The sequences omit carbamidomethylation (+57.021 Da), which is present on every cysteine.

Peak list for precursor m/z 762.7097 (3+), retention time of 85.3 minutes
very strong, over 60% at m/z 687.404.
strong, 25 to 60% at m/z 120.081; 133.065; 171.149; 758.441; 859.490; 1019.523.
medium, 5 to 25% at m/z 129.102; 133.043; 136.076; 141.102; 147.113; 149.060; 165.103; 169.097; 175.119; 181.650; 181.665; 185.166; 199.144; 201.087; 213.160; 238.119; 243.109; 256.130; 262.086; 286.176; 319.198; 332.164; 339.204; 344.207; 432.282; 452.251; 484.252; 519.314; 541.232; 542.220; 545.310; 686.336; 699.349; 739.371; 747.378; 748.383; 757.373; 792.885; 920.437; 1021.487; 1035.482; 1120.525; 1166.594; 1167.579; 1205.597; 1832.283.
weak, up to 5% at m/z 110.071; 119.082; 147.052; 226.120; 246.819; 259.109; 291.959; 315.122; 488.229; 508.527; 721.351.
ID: VVSASANGAYAEFCTAPASLTAK (very high, 99%)
Chemical formula: C99H156N26O34S; Backbone bonds with an ion: 11 of 22; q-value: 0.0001; Measured neutral mass: 2285.107 Da; Residues the ladder does not order: A4-E12, P17-A18, T21-A22
Ions assigned: 687.404 is y7; 120.081 is Imm-F; 859.490 is y9; 171.149 is a2; 1019.523 is y10; 758.441 is y8; 199.144 is b2; 344.207 is y7^2; 136.076 is Imm-Y; 519.314 is y5; 1166.594 is y11; 319.198 is y3; 1120.525 is b12; 432.282 is y4; 201.087 is AE internal; 147.113 is y1; 286.176 is b3; 243.109 is ANG internal; 238.119 is PAS-H2O internal; 262.086 is CT internal; 133.043 is Imm-C(cam); 256.130 is PAS internal; 129.102 is y1-H2O; 339.204 is b4-H2O; 739.371 is b9-H2O; 169.097 is AP internal; 141.102 is AP-CO internal; 1035.482 is y21-H2O^2

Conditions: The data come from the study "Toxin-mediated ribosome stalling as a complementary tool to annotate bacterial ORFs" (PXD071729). The biological source of the sample is Mycobacterium tuberculosis H37Rv. The enzyme used for digestion was trypsin. Note that the instrument was Orbitrap Eclipse.